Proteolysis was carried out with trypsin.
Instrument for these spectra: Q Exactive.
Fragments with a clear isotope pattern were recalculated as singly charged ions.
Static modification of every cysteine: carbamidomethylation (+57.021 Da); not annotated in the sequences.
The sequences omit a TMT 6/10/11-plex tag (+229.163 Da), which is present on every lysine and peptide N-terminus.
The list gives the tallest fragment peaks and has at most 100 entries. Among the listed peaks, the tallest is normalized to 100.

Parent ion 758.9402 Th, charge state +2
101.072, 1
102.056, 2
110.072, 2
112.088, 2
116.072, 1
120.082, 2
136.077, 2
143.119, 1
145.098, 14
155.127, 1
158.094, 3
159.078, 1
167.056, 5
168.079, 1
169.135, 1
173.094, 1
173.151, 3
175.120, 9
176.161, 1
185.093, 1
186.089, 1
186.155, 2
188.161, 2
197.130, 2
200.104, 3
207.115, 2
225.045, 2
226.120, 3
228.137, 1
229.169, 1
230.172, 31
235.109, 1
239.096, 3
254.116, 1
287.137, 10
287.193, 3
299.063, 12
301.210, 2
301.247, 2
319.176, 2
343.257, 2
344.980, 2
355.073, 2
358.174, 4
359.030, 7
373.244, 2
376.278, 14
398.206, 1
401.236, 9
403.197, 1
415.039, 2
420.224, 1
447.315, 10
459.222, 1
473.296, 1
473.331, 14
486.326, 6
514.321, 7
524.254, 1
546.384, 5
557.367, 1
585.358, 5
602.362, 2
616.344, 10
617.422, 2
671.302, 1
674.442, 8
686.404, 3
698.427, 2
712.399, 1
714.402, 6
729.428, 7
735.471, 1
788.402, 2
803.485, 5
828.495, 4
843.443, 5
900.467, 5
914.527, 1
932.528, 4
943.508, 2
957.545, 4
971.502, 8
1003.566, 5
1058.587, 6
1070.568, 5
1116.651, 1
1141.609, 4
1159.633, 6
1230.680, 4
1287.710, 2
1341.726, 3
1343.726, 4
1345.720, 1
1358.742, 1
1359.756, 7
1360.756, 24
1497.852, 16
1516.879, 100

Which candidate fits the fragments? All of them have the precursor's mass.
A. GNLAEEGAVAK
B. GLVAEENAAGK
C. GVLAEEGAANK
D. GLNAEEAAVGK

A, namely GNLAEEGAVAK.

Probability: 99%
Interpreted peaks:
376.278  y1 +K
447.315  y2 +A
546.384  y3 +V
617.422  y4 +A
674.442  y5 +G
803.485  y6 +E
932.528  y7 +E
1003.566  y8 +A
1116.651  y9 +L
287.193  b1 +G
401.236  b2 +N
514.321  b3 +L
585.358  b4 +A
714.402  b5 +E
843.443  b6 +E
900.467  b7 +G
971.502  b8 +A
1070.568  b9 +V
1141.609  b10 +A
914.527  y7-H2O
373.244  a2
486.326  a3
557.367  a4
686.404  a5
943.508  a8
1516.879  precursor
228.137  int. GAV
102.056  imm E
230.172  cleaved tag